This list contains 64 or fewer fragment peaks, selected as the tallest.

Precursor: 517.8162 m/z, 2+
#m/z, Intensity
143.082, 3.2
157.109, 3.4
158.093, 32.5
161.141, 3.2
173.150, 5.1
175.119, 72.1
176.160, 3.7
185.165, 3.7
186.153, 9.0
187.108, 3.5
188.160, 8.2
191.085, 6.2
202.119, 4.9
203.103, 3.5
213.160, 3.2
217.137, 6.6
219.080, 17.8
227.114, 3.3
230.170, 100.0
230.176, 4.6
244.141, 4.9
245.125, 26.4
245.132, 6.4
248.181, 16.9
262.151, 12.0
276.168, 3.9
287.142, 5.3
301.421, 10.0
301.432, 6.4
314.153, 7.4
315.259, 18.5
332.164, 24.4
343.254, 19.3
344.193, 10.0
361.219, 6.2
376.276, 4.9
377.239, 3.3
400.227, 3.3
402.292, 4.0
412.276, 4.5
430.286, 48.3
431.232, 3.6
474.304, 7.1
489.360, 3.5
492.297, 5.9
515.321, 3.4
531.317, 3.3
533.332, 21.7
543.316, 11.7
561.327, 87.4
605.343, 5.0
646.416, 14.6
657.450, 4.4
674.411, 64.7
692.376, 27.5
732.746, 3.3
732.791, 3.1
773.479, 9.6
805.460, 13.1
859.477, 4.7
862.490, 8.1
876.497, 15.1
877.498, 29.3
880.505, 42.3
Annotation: whole tag at 230.170; b3 at 561.327; y1 at 175.119; b4 at 674.411; b2 at 430.286; y1-NH3 at 158.093; y6 at 692.376; y2-NH3 at 245.125; int SML at 332.164; a3 at 533.332; b1 at 343.254; a1 at 315.259; int SM at 219.080; a4 at 646.416; y2 at 262.151; b3-H2O at 543.316; y3-NH3 at 344.193; b5 at 773.479; int SML-H2O at 314.153; y4 at 474.304; int ML-CO at 217.137; int ML at 245.132; int SM-CO at 191.085; y3 at 361.219; y5 at 605.343; y2-H2O at 244.141; b2-H2O at 412.276; a2 at 402.292; int LV-CO at 185.165; int SMLV at 431.232; int VS at 187.108; y1-H2O at 157.109; int LV at 213.160
Interpretation: (tmt)-LSMLVSR (firm, 99%)
Molecular formula: C42[13C]4H84N11[15N]O12S
Calculated mass: 1033.6157 Da
Mass error: +2.1 ppm
Explained intensity: 74%
Protein match: Ankyrin repeat- and BTB/POZ domain-containing protein 3 (Abtb3, Q6GQW0)
Protein positions: 132-138
Organism: Mus musculus
Precursor neutral mass: 1033.618 Da
Order taken from the database: none

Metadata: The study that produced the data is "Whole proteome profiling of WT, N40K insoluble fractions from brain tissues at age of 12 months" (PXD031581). Organism of origin: Mus musculus. Experimental condition: run type: fraction series; material: hippocampus; time: 12 months of age; extract: RIPA-insoluble fraction (8 M urea, 2% SDS); tmt mix: wild type and N40K transgenic; fraction: 36. The peptides come from proteins digested with trypsin. Instrument = Q Exactive HF; fragmentation = HCD.